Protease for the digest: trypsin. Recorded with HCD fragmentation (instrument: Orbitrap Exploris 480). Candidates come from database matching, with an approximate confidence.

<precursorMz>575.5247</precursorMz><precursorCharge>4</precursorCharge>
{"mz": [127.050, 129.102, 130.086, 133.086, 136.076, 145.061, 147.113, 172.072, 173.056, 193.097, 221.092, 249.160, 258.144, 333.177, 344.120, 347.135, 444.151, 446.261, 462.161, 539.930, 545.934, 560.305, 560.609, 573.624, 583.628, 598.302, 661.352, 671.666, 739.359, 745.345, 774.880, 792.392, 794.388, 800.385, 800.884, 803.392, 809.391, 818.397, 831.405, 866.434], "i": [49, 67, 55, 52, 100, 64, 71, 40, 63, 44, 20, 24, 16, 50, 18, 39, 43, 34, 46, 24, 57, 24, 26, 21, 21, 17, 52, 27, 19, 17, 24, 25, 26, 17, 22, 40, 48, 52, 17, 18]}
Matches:
1. DGNGYISAAELRHVMTNLGEK + an aluminium ion in place of three protons (+23.958 Da) (site open) | good
Observed mass: 2298.070 Da
Peak identities: {"147.113": "y1 +K", "333.177": "y3 +GE", "446.261": "y4 +L", "560.305": "y5 +N", "661.352": "y6 +T", "792.392": "y7 +M", "560.609": "y15+++", "598.302": "y16+++ +I", "671.666": "y18+++ +GY", "173.056": "b2 +DG", "344.120": "b4 +NG", "129.102": "y1-H2O", "130.086": "y1-NH3", "258.144": "y2-H2O", "831.405": "y15-H2O++", "745.345": "b14-H2O++", "145.061": "a2", "172.072": "internal GN", "193.097": "internal GY-CO", "221.092": "internal GY", "136.076": "imm. Y"}